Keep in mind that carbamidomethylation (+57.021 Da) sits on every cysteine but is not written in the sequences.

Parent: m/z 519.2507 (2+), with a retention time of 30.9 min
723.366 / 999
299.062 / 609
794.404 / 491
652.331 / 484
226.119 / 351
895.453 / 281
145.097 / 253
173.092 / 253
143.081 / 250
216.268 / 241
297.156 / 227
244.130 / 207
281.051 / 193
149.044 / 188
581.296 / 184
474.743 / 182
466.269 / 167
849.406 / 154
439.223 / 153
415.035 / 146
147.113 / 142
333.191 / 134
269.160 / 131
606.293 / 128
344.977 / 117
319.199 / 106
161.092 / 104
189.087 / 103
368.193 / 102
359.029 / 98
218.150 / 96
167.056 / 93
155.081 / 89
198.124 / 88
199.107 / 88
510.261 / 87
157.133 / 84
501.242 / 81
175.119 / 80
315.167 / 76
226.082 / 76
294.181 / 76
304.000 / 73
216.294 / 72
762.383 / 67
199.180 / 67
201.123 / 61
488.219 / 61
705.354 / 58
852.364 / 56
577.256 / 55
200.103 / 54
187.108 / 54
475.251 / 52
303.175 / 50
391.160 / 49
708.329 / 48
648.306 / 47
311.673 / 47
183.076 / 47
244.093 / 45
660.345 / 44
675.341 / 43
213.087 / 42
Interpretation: TSSGVTGDWK
ID confidence: fairly confident, 90%
Modified residues: none | Molecular formula: C44H68N12O17 | Explained intensity: 10% | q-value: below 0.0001 | Protein: NADH-ubiquinone oxidoreductase 75 kDa subunit, mitochondrial (NDUFS1, P15690) | Location: 502-511 | Measured neutral mass: 1036.487 Da
What each peak is: y1 at 147.113; a2 at 161.092; b2 at 189.087; y2 at 333.191; y4-NH3 at 488.219; y5 at 606.293; y6 at 705.354; y7 at 762.383; y8 at 849.406
Further peaks fit a co-eluting peptide: AATAAADFTAK, 2+, precursor 519.27. Ions: b2 at 143.081; y2 at 218.150; b3 at 244.130; b4 at 315.167; y3 at 319.199; y4 at 466.269; y5 at 581.296; y6 at 652.331; y7 at 723.366; y8 at 794.404; y9 at 895.453

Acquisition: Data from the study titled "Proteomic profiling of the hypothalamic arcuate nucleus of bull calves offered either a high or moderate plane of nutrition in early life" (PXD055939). Species: Bos taurus. Recorded for this sample: material: hypothalamic arcuate nucleus. Proteolysis was carried out with trypsin. Data were collected with HCD fragmentation on Q Exactive HF.